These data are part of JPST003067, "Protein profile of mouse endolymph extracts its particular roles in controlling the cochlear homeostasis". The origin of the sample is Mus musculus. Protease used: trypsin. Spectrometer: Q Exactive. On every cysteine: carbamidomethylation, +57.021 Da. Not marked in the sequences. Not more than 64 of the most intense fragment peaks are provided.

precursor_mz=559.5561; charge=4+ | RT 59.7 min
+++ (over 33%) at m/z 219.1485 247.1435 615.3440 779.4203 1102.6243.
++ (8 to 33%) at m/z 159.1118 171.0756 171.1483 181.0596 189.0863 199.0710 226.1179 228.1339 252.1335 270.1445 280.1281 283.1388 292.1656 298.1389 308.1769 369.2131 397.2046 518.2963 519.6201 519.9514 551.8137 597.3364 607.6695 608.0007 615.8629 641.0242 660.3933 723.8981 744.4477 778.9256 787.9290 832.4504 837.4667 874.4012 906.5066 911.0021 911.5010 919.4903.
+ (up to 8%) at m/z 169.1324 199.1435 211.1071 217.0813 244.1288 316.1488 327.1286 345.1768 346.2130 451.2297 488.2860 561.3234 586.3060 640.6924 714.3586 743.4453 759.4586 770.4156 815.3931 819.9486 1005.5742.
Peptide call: ESVVFVQTDKPVYKPGQSVK 0.99
PTMs: none; Molecular formula: C102H163N25O31; Monoisotopic mass: 2234.1947 Da; Mass error: +0.3 ppm; Bond coverage: 13 of 19; Precursor neutral mass: 2234.195 Da; Residues the ladder does not order: E1-S2, T8-D9, G16-K20
Interpreted peaks:
171.1483	int VV-CO
189.0863	a2
199.0710	b2-H2O
199.1435	int VV
217.0813	b2
219.1485	int VF-CO
228.1339	int VQ
244.1288	int DK
247.1435	int VF
283.1388	int PGQ
292.1656	int YK
298.1389	b3-H2O
308.1769	y6²⁺
316.1488	b3
345.1768	int TDK
346.2130	int VVF
397.2046	b4-H2O
488.2860	int KPVY
518.2963	y5
551.8137	y10²⁺
597.3364	y6-H2O
607.6695	y16³⁺
608.0007	y16³⁺ isotope
615.3440	y6
615.8629	y11²⁺
640.6924	y17³⁺
641.0242	y17³⁺ isotope
723.8981	y13²⁺
743.4453	y7
778.9256	y14-H2O²⁺
779.4203	y14-NH3²⁺
787.9290	y14²⁺
837.4667	y15²⁺
906.5066	y8
911.0021	y16²⁺
911.5010	y16²⁺ isotope
1005.5742	y9
1102.6243	y10